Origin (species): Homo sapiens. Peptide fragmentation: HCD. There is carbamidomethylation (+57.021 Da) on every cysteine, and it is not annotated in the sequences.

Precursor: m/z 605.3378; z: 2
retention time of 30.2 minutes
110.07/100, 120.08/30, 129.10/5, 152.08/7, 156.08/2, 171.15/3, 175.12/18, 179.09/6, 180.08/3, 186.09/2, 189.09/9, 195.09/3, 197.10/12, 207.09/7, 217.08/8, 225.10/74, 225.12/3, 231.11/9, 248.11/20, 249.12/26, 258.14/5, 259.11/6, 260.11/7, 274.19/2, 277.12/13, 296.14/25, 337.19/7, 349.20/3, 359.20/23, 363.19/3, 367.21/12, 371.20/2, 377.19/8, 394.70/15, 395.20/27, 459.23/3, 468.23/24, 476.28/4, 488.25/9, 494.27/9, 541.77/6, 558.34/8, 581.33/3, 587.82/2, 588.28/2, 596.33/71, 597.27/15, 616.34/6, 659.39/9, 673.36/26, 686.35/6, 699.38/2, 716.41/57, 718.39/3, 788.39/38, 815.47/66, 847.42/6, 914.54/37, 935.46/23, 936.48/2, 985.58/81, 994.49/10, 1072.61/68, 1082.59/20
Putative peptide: HSAVVGTGLNVR - 99%
Modified residues: none | Precursor mass error: -1.3 ppm | Bonds covered: 9 of 11 | Protein: Lipase member H (LIPH, Q8WWY8) | Species: Homo sapiens
Labelled peaks: 110.07 -> imm. H; 175.12 -> y_1; 197.10 -> a_2; 207.09 -> b_2-H2O; 225.10 -> b_2; 258.14 -> internal-SAV; 274.19 -> y_2; 296.14 -> b_3; 367.21 -> a_4; 371.20 -> y_3-NH3; 377.19 -> b_4-H2O; 395.20 -> b_4; 494.27 -> b_5; 558.34 -> y_5; 596.33 -> prec-H2O^2+; 659.39 -> y_6; 699.38 -> y_7-NH3; 716.41 -> y_7; 815.47 -> y_8; 914.54 -> y_9; 985.58 -> y_10; 1072.61 -> y_11